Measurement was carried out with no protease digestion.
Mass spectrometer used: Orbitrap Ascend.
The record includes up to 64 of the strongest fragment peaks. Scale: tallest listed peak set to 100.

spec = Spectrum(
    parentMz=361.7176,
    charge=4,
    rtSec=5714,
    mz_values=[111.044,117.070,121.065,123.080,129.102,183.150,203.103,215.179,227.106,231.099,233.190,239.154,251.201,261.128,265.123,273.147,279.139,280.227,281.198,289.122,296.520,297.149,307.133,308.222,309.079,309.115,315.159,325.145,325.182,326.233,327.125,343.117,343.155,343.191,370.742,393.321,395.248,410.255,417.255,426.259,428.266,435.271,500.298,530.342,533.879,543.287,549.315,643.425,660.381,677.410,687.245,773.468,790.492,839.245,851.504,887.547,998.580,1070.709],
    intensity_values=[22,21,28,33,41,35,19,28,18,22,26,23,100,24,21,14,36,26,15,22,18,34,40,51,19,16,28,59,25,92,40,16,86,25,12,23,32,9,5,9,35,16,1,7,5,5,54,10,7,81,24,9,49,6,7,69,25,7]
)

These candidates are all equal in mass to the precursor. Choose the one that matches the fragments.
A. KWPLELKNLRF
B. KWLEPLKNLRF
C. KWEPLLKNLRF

Choice B (KWLEPLKNLRF).

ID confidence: 0.99
Peaks accounted for: y5 677.410; y7 887.547; y4 549.315; y6 790.492; b3 428.266; y8-H2O 998.580; y7^3 296.520; y3 435.271; b3-H2O 410.255; y6-NH3 773.468; y5-NH3 660.381